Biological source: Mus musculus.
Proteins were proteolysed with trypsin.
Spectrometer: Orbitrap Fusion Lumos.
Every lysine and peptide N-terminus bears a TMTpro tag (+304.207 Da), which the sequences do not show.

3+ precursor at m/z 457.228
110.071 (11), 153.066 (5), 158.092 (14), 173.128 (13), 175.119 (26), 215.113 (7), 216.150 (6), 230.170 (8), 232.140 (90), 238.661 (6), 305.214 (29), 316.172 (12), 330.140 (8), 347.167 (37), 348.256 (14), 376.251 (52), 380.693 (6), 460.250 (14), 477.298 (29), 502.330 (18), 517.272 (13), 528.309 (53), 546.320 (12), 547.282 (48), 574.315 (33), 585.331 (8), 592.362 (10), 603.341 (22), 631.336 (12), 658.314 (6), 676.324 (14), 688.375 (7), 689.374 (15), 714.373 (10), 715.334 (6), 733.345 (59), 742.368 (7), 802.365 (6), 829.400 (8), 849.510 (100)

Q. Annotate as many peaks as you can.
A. 175.119 = y1 +R, 232.140 = y2 +G, 347.167 = y3 +D, 460.250 = y4 +L, 547.282 = y5 +S, 676.324 = y6 +E, 733.345 = y7 +G, 376.251 = b1 +A, 158.092 = y1-NH3, 215.113 = y2-NH3, 330.140 = y3-NH3, 658.314 = y6-H2O, 715.334 = y7-H2O, 348.256 = a1, 305.214 = cleaved tag

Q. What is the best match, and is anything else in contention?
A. AM[Oxidation]NGESLDGR
ID confidence: 99%

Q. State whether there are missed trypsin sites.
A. None.

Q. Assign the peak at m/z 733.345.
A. Assignment for m/z 733.345: y7, i.e. the last 7 residues (GESLDGR), charge 1+.